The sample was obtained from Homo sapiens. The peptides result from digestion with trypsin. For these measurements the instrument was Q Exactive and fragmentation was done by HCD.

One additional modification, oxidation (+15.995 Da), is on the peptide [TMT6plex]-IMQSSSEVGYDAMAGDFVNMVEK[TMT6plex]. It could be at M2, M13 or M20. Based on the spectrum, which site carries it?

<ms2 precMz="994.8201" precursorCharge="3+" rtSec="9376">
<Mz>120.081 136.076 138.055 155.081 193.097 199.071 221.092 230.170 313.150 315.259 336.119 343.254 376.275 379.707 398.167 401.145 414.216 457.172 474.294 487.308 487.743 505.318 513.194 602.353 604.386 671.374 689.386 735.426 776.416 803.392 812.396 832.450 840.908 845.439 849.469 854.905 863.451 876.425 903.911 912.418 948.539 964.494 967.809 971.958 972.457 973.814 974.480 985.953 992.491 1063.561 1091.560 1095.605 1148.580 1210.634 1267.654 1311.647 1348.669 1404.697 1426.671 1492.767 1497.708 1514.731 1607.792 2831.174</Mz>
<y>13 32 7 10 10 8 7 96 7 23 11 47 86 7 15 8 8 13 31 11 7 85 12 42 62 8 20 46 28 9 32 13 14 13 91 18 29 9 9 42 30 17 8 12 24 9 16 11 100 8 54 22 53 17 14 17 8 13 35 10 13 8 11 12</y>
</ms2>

M13 carries the modification: [TMT6plex]-IMQSSSEVGYDAM[Oxidation]AGDFVNMVEK[TMT6plex]. M13, not M20, is consistent with y4 at 735.426, y5 at 849.469 and y6 at 948.539. b7 at 992.491, b8 at 1091.560 and b9 at 1148.580: consistent with M13, not with M2.

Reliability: 90%
Identified fragments:
- 120.08: imm. F
- 136.08: imm. Y
- 193.10: internal-GY-28
- 221.09: internal-GY
- 230.17: tag ion
- 315.26: a1
- 336.12: internal-GYD
- 343.25: b1
- 376.28: y1
- 474.29: b2
- 487.31: y2-18
- 505.32: y2
- 602.35: b3
- 604.39: y3
- 671.37: b4-18
- 689.39: b4
- 735.43: y4
- 776.42: b5
- 832.45: y5-17
- 845.44: b6-18
- 849.47: y5
- 863.45: b6
- 948.54: y6
- 964.49: a7
- 974.48: b7-18
- 992.49: b7
- 1063.56: a8
- 1091.56: b8
- 1095.61: y7
- 1148.58: b9
- 1210.63: y8
- 1267.65: y9
- 1311.65: b10
- 1426.67: b11
- 1492.77: y12-64
- 1497.71: b12
- 1607.79: y13-64